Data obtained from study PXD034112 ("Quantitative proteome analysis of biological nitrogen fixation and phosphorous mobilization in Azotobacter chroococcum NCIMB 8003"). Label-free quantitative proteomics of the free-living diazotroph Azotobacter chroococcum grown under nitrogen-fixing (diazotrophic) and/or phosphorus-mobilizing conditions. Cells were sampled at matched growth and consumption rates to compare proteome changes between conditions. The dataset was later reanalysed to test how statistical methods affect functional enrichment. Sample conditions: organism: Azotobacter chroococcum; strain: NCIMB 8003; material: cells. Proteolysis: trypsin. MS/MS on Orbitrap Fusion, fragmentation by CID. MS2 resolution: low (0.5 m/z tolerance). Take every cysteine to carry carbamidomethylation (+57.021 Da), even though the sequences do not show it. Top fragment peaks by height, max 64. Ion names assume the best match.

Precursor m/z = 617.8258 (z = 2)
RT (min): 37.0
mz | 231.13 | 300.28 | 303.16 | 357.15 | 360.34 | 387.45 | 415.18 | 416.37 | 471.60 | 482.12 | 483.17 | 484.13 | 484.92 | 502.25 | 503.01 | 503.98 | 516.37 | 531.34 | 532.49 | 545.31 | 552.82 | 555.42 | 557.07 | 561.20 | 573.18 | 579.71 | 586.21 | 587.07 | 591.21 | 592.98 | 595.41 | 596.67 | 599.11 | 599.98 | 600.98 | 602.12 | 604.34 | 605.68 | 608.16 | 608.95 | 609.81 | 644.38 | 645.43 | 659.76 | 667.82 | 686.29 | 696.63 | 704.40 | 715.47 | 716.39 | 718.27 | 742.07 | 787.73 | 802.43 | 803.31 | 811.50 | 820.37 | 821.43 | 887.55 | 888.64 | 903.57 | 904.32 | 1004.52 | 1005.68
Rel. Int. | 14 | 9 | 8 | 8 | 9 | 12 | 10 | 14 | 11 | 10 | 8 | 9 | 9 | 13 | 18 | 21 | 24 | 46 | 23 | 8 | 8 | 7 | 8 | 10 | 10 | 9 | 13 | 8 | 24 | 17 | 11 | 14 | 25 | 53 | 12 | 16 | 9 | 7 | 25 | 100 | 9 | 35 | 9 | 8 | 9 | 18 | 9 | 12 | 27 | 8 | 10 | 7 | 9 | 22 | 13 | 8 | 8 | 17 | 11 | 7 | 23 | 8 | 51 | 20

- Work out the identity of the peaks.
  303.16 (y2+), 416.37 (y3+), 531.34 (y4+), 644.38 (y5+), 715.47 (y6+), 802.43 (y7+), 903.57 (y8+), 1004.52 (y9+), 503.01 (y9++), 231.13 (b2+), 591.21 (b6+), 704.40 (b7+), 415.18 (b4-H2O+), 502.25 (b5-H2O+), 573.18 (b6-H2O+), 686.29 (b7-H2O+), 608.95 (parent-H2O++), 645.43 (y5+ iso1), 716.39 (y6+ iso1), 803.31 (y7+ iso1), 1005.68 (y9+ iso1)

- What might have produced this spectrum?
  TETTSAIDIQR
Assignment confidence: 99%

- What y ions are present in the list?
  y2, y3, y4, y5, y6, y7, y8 and y9.

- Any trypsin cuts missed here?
  Missed cleavages: none.